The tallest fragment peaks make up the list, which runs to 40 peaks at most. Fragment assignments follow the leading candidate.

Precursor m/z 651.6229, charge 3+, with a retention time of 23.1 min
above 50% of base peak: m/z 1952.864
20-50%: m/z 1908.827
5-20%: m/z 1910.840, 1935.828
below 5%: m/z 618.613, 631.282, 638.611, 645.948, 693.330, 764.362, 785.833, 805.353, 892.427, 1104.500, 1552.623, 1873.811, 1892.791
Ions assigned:
* 693.330 = y5
* 764.362 = y6 +A
* 892.427 = y8 +GA
* 1104.500 = y10 +PD
* 785.833 = y14^2
* 1552.623 = y14-H2O
* 645.948 = precursor-NH3^3
* 1952.864 = precursor
Candidates, best first: {"TPALADVKPDGAAEFNQR plus an iron(III) ion in place of three protons (+52.911 Da), site not determined": 0.40, "none of these": 0.60}

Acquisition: Origin (species): Periconia digitata. Conditions of this sample: strain: Y3 (CNCM I-4278); material: mycelium. Peptides were generated by digestion with trypsin. Measurements were performed with timsTOF Pro as the instrument.